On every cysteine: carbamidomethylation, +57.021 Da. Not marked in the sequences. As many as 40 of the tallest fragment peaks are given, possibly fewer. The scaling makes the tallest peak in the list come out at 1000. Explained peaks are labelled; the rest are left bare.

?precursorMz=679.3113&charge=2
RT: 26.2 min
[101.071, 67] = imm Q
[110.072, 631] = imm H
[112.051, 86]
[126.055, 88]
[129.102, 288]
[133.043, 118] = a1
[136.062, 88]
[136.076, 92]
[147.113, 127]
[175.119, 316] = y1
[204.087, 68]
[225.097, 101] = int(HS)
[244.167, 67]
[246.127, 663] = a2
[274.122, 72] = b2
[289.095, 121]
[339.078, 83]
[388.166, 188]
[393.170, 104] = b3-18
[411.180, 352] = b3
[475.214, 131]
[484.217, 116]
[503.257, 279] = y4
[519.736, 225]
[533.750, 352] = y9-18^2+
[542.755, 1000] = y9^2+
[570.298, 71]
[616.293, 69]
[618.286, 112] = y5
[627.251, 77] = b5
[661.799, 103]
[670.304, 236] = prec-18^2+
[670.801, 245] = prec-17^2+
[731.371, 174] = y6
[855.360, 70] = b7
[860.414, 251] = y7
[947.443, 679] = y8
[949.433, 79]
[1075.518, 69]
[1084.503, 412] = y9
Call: CIHSELDQAER, firm
Modified residues: only the fixed ones
Error: -0.9 ppm
Matched intensity: 74%
Organism: Giardia intestinalis
Precursor neutral mass: 1356.608 Da
Termini: one end was not made by the enzyme

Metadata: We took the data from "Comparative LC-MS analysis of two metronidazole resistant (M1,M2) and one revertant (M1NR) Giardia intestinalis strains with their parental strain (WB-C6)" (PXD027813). organism=Giardia lamblia ATCC 50803. Recorded for this sample: material: trophozoite cells; medium: TYI-S-33; strain: WB-C6; genotype: parental, metronidazole sensitive. For digestion, trypsin was used. Instrument: Q Exactive Plus, HCD.